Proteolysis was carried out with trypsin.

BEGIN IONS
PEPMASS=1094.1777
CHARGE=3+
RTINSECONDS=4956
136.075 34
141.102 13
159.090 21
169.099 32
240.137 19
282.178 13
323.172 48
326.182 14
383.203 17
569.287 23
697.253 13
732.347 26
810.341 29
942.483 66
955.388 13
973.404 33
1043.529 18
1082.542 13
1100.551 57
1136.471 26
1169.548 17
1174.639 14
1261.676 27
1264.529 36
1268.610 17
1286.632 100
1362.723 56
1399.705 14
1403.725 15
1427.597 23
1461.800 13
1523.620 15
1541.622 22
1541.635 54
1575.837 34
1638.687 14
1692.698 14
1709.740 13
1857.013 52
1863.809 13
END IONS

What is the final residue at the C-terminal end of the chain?
V, valine.

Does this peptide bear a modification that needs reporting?
None to report.

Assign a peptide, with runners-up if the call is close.
EEDWHLYYQYNPAATIWGTPLYWGHAV
Posterior probability: 99%

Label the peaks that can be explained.
* 326.182 = y(3)
* 383.203 = y(4)
* 569.287 = y(5)
* 732.347 = y(6)
* 942.483 = y(8)
* 1043.529 = y(9)
* 1100.551 = y(10)
* 1286.632 = y(11)
* 1399.705 = y(12)
* 697.253 = b(5)
* 810.341 = b(6)
* 973.404 = b(7)
* 1136.471 = b(8)
* 1264.529 = b(9)
* 1427.597 = b(10)
* 1541.635 = b(11)
* 1638.687 = b(12)
* 1082.542 = y(10)-H2O
* 1268.610 = y(11)-H2O
* 955.388 = b(7)-H2O
* 1523.620 = b(11)-H2O
* 1692.698 = b(13)-NH3
* 1863.809 = b(15)-H2O
* 136.075 = imm. Y
* 159.090 = imm. W

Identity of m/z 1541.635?
At m/z 1541.635 the ion is b(11), which denotes the first 11 residues (EEDWHLYYQYN), charge 1+.